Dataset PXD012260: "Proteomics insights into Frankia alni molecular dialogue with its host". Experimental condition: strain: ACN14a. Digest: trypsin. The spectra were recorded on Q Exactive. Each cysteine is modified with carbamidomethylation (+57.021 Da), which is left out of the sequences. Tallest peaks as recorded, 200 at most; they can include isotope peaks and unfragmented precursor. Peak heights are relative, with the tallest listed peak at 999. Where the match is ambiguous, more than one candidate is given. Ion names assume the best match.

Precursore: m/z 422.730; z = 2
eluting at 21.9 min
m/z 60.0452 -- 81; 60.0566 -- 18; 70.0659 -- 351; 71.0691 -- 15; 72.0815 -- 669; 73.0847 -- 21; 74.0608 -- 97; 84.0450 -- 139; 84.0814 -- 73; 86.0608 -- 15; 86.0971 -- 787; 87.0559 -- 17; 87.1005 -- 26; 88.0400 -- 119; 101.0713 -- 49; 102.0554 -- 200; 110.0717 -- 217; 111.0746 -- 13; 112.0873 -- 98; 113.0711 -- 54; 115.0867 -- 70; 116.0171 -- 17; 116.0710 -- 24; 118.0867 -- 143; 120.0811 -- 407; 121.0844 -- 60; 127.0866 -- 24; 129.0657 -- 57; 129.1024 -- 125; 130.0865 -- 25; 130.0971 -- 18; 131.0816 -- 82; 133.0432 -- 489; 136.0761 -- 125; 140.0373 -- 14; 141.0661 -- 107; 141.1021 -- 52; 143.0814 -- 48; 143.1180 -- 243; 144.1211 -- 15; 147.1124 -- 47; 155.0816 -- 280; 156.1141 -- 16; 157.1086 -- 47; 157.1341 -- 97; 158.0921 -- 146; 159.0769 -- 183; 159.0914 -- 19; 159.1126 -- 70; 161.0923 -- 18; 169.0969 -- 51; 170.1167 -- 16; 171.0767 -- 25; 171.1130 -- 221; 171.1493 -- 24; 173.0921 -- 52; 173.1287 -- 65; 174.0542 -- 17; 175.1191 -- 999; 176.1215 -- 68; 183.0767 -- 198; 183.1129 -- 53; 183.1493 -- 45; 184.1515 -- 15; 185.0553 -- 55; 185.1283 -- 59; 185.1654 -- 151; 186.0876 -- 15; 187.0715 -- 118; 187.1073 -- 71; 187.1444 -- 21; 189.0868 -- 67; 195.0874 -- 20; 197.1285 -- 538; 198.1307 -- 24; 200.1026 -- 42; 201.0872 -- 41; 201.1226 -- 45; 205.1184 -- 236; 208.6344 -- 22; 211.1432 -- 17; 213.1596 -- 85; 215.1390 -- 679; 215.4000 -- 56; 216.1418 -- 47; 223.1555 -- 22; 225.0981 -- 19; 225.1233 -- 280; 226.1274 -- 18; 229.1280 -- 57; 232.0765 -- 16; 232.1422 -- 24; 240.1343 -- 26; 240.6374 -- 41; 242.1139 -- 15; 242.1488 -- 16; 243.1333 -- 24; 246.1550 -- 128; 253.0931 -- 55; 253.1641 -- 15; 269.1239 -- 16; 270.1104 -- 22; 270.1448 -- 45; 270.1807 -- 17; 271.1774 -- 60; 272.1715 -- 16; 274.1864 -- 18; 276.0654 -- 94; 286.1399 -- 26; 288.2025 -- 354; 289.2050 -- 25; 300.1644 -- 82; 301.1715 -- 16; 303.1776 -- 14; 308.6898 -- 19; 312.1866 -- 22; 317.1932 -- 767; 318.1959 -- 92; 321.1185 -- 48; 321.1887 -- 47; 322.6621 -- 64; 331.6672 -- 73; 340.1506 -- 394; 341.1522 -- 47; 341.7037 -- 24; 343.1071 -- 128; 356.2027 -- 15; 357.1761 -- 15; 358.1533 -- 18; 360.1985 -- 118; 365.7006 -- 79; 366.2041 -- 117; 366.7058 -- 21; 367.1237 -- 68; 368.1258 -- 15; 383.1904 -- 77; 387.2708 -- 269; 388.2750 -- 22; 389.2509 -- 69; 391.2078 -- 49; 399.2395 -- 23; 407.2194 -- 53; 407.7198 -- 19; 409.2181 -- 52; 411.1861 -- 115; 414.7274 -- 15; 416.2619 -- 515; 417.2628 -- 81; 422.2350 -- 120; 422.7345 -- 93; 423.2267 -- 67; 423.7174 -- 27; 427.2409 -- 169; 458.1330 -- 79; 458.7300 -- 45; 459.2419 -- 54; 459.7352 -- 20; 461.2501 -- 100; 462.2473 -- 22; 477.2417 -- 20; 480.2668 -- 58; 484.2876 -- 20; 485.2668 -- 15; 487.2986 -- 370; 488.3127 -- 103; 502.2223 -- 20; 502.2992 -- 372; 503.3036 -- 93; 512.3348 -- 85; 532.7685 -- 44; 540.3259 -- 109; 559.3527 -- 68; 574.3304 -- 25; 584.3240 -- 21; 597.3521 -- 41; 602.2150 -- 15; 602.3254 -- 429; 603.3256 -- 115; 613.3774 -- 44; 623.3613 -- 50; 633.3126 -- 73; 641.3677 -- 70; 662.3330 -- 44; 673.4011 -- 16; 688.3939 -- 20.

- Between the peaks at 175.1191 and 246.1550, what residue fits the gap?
  The residue mass of alanine (A) is 71.0371, which matches the gap of 71.0359.

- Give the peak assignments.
  72.0815 (immonium V), 73.0847 (immonium V M+1), 84.0450 (immonium E-H2O), 86.0971 (immonium L/I), 87.1005 (immonium L/I M+1), 88.0400 (immonium D), 102.0554 (a1), 112.0873 (immonium R-NH3), 115.0867 (internal AA-CO), 143.0814 (internal AA), 157.1086 (y1-H2O), 158.0921 (y1-NH3), 159.0769 (internal DA-CO), 175.1191 (y1), 176.1215 (y1 M+1), 187.0715 (internal DA), 208.6344 (y4²⁺), 215.1390 (a2), 216.1418 (a2 M+1), 225.1233 (b2-H2O), 226.1274 (b2-H2O M+1), 229.1280 (y2-NH3), 242.1488 (internal AVA), 243.1333 (b2), 246.1550 (y2), 286.1399 (internal DAV), 300.1644 (y3-NH3), 317.1932 (y3), 318.1959 (y3 M+1), 340.1506 (b3-H2O), 341.1522 (b3-H2O M+1), 357.1761 (internal DAVA), 399.2395 (y4-NH3), 411.1861 (b4-H2O), 416.2619 (y4), 417.2628 (y4 M+1), 487.2986 (y5), 602.3254 (y6), 603.3256 (y6 M+1)

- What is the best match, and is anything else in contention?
  ELDAVAAR
Estimated confidence: 0.99
Alternatives: none
Looks chimeric with: AVVITGAGR (2+, m/z 422.26): 171.1130 (b2), 232.1422 (y2), 270.1807 (b3), 303.1776 (y3), 360.1985 (y4), 461.2501 (y5), 574.3304 (y6), 673.4011 (y7)